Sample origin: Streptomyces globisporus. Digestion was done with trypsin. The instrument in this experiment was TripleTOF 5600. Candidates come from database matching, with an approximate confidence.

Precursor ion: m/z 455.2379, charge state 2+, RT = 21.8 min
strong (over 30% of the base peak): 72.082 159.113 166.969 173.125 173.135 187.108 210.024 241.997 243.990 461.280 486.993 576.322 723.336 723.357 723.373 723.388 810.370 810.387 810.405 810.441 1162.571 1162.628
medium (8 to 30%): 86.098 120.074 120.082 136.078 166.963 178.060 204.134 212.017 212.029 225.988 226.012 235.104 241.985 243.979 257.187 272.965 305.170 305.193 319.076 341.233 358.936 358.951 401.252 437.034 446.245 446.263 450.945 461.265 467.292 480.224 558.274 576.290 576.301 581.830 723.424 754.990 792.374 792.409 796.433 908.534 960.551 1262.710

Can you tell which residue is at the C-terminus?
Lysine, i.e. K.

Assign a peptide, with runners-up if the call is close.
VSFDGVTGK - 0.99

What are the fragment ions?
72.08 Imm-V, 120.08 Imm-F, 159.11 a2, 187.11 b2, 204.13 y2, 461.27 y5, 576.30 y6, 723.37 y7, 792.37 y8-H2O, 810.41 y8

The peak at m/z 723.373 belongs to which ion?
Identity of m/z 723.373: y7 - the last 7 residues (FDGVTGK), charge 1+.

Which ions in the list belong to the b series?
b2.

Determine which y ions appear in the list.
y2, y5, y6, y7 and y8.